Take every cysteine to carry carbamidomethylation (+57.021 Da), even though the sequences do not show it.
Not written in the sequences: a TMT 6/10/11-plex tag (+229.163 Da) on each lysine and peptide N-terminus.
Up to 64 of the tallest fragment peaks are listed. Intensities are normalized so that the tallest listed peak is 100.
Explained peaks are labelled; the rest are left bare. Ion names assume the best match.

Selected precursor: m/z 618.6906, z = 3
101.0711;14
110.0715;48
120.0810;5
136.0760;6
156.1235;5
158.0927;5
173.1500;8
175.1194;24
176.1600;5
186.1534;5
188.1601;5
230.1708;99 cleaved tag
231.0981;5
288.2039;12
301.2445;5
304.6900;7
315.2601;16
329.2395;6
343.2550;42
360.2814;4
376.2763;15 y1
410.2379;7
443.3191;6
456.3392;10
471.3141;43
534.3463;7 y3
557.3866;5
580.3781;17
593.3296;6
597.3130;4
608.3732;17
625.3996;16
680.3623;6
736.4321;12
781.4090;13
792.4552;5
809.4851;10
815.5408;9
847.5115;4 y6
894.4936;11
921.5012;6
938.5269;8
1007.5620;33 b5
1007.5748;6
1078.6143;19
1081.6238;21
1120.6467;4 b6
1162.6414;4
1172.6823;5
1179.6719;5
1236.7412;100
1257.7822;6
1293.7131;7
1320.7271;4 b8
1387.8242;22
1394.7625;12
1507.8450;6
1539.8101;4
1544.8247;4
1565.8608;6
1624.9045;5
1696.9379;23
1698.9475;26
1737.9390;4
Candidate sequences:
  SSKMDLAESAK [probable, 90%]
Modified residues: only the fixed ones
Calculated monoisotopic mass: 1853.0537 Da
Matched intensity: 19%
Bonds covered: 4 of 10
Protein's organism: Homo sapiens
Precursor neutral mass: 1853.050 Da
Stretches of unproven order: S1-D5, A7-E8, S9-A10

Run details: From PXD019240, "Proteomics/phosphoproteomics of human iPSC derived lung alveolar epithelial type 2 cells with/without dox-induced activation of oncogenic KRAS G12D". The biological material was derived from Homo sapiens. Recorded for this sample: strain: iPSC line with NKX2-1 GFP and SFTPC tdTomato reporters; material: iPSC-derived alveolar epithelial type 2 cells; genotype: doxycycline-inducible KRAS G12D in AAVS1; extract: whole proteome; tmt mix: doxycycline vs vehicle. Proteins were proteolysed with trypsin. Spectra from Q Exactive HF-X. The peak lists were processed by MaxQuant, which moves fragments of known charge to their 1+ m/z.